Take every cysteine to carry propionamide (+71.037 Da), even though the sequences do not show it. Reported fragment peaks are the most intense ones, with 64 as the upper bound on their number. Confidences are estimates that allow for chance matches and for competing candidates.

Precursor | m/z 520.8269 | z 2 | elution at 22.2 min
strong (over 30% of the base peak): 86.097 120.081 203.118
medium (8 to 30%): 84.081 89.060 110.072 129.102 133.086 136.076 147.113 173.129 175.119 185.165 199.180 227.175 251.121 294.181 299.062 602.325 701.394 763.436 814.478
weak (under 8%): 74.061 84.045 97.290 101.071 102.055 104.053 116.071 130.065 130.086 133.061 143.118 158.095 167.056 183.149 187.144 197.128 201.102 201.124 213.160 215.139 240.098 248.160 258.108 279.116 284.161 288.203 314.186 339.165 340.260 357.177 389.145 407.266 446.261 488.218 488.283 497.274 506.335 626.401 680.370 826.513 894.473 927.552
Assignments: 175.119 [y1], 288.203 [y2], 488.283 [y4], 602.325 [y5], 701.394 [y6], 814.478 [y7], 227.175 [b2], 340.260 [b3], 158.095 [y1-NH3], 199.180 [a2], 84.045 [imm E-H2O], 86.097 [imm L/I], 102.055 [imm E]
Best hit: LLLVNAELR (99%)
Modifications: none
Chemical formula: C47H85N13O13
Precursor mass error: +0.3 ppm
Intensity explained: 35%
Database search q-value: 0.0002
From protein: Rab-interacting lysosomal protein (RILP, Q96NA2)
Protein positions: 151-159
Protein's organism: Homo sapiens
Neutral mass: 1039.639 Da
Order not shown by the fragments: A6-E7

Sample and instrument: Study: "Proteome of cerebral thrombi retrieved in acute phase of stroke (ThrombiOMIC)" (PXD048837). Origin (species): Homo sapiens. The sample: material: cerebral thrombus; clinical group: acute ischemic stroke with large vessel occlusion; treatment: mechanical thrombectomy; extract: gel portion 130-40 kDa, in-gel tryptic digest. Protein cleavage by trypsin. Instrument and fragmentation method: Q Exactive, HCD.